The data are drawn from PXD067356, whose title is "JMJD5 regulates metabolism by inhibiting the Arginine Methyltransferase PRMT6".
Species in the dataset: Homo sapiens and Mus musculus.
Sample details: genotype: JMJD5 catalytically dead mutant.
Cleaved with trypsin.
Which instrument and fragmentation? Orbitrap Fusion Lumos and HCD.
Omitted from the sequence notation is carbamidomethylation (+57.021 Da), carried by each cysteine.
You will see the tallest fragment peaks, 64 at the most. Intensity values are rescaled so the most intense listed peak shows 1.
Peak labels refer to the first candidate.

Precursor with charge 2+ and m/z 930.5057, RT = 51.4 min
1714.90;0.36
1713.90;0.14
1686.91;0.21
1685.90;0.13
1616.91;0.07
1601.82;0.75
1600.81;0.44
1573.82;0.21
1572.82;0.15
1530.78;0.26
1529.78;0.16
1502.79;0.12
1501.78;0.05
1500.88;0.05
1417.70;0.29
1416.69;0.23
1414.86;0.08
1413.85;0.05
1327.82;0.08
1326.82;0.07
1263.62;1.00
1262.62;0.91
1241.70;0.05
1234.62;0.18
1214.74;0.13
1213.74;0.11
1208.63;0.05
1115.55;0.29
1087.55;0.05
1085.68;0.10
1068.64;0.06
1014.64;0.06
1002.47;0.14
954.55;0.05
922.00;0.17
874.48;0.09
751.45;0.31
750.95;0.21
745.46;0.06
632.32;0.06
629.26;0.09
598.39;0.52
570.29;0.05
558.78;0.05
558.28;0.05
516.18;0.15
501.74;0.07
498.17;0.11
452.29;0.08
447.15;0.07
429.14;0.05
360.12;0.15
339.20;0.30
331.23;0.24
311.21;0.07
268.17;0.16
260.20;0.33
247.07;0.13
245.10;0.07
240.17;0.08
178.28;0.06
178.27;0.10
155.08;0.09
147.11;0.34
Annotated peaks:
147.11,y1
260.20,y2
331.23,y3
598.39,y6
745.46,y7
1014.64,y9
1085.68,y10
1213.74,y11
1326.82,y12
1413.85,y13
1500.88,y14
750.95,y14++
245.10,b2
360.12,b3
447.15,b4
1002.47,b9
501.74,b9++
1115.55,b10
558.28,b10++
1262.62,b11
1416.69,b13
1529.78,b14
1600.81,b15
1713.90,b16
429.14,b4-H2O
516.18,b5-H2O
629.26,b6-H2O
1087.55,a10
1234.62,a11
1501.78,a14
1572.82,a15
1685.90,a16
922.00,precursor-NH3++
155.08,int(PG)
247.07,int(MD)
268.17,int(PGL)
339.20,int(PGLA)
452.29,int(PGLAI)
558.78,b10++ M+1
751.45,y14++ M+1
1214.74,y11 M+1
1263.62,b11 M+1
1327.82,y12 M+1
1414.86,y13 M+1
1417.70,b13 M+1
1530.78,b14 M+1
1573.82,a15 M+1
1601.82,b15 M+1
1686.91,a16 M+1
Hits:
  (ac)-AMDSSLQARLFPGLAIK (0.99)
Mods: acetylation on the N-terminus
Precursor error: -0.4 ppm
Share of listed intensity explained: 88%
Bond coverage: 14 of 16
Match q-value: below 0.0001
Organism: Homo sapiens
Precursor neutral mass: 1858.997 Da
Order not fixed by the main ion series: A1-M2, P12-G13